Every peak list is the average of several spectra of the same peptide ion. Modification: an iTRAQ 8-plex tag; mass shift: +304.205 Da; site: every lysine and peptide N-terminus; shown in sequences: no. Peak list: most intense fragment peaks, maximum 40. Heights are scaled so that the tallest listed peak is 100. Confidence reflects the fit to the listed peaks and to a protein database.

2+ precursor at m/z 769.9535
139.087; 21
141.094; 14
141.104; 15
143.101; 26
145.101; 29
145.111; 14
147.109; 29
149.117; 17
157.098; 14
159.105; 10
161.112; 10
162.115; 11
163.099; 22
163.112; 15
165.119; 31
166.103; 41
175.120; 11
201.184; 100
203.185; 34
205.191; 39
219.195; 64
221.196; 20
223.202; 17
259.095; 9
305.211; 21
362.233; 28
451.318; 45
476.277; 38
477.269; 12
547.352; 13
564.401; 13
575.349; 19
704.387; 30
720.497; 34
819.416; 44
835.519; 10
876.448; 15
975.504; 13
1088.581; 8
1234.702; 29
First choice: GNVEN(+0.98)GVLK 99%
Cleavages seen: 7 of 8 | Source protein: D-alanyl-D-alanine carboxypeptidase DacB (dacB, P24228) | Protein's organism: Escherichia coli | Stretches of unproven order: G6-V7
Fragment assignments:
139.087; 21 ?
141.094; 14 ?
141.104; 15 ?
143.101; 26 ?
145.101; 29 ?
145.111; 14 ?
147.109; 29 ?
149.117; 17 ?
157.098; 14 ?
159.105; 10 ?
161.112; 10 ?
162.115; 11 ?
163.099; 22 ?
163.112; 15 ?
165.119; 31 ?
166.103; 41 ?
175.120; 11 ?
201.184; 100 ?
203.185; 34 ?
205.191; 39 ?
219.195; 64 ?
221.196; 20 ?
223.202; 17 ?
259.095; 9 ?
305.211; 21 intact tag
362.233; 28 b1
451.318; 45 y1
476.277; 38 b2
477.269; 12 ?
547.352; 13 a3
564.401; 13 y2
575.349; 19 b3
704.387; 30 b4
720.497; 34 y4
819.416; 44 b5
835.519; 10 y5
876.448; 15 ?
975.504; 13 b7
1088.581; 8 b8
1234.702; 29 ?

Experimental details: Species of origin: Escherichia coli. Note that fragmentation was by HCD.